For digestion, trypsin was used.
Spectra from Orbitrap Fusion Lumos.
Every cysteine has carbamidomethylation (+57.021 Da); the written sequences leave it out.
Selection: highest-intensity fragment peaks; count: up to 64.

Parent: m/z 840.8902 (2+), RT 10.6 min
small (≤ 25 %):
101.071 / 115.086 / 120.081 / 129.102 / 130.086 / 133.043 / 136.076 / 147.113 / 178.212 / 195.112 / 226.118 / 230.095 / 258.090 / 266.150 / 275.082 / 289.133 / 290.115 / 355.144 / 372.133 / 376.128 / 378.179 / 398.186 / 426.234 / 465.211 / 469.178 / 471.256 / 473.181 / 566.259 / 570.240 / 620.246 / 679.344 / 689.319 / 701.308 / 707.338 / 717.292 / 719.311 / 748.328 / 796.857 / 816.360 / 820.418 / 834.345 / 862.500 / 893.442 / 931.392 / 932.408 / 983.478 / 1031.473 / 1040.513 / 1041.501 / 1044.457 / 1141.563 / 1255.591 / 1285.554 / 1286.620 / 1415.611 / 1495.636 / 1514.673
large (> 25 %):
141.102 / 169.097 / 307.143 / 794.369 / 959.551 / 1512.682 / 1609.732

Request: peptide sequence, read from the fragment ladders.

From precursor m/z 840.8902 and charge 2+, the neutral mass comes to 1679.766 Da.

y-ion series, C-terminus onward, starting at 19.018 (water plus a proton):
y1 147.113: +128.095 = K
y2 307.143: +160.030 = C(+57.02)
y3 378.179: +71.036 = A
y4 465.211: +87.032 = S
y5 566.259: +101.048 = T
y6 679.344: +113.085 = L/I
y7 794.369: +115.025 = D
y8 893.442: +99.073 = V
y9 1040.513: +147.071 = F
y10 1141.563: +101.050 = T
y11 1255.591: +114.028 = N
y12 1415.611: +160.020 = C(+57.02)
y13 1512.682: +97.071 = P
y14 1609.732: +97.050 = P
What remains between the final y ion and the whole peptide (MH+)? 71.04 = A

The b ladder begins at 1.007 (a proton) and is read from the N-terminus:
b2 169.097: +168.090 = a gap (could be A + P, in either order)
b3 266.150: +97.053 = P

The spectrum is assigned to APPCNTFVDLTSACK, calculated mass 1679.765 Da. The mass differences alone cannot distinguish L from I.

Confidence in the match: very strong
Ions assigned: 120.081 imm. F; 129.102 y1-H2O; 130.086 y1-NH3; 133.043 imm. C(cam); 141.102 a2; 147.113 y1; 169.097 b2; 195.112 PP internal; 230.095 PC-CO internal; 258.090 PC internal; 266.150 b3; 275.082 CN internal; 289.133 y2-H2O; 290.115 y2-NH3; 307.143 y2; 355.144 PPC internal; 372.133 PCN internal; 376.128 CNT internal; 378.179 y3; 465.211 y4; 473.181 PCNT internal; 566.259 y5; 620.246 PCNTF internal; 679.344 y6; 748.328 y13-NH3(2+); 794.369 y7; 796.857 y14-NH3(2+); 893.442 y8; 1040.513 y9; 1141.563 y10; 1255.591 y11; 1415.611 y12; 1495.636 y13-NH3; 1512.682 y13; 1609.732 y14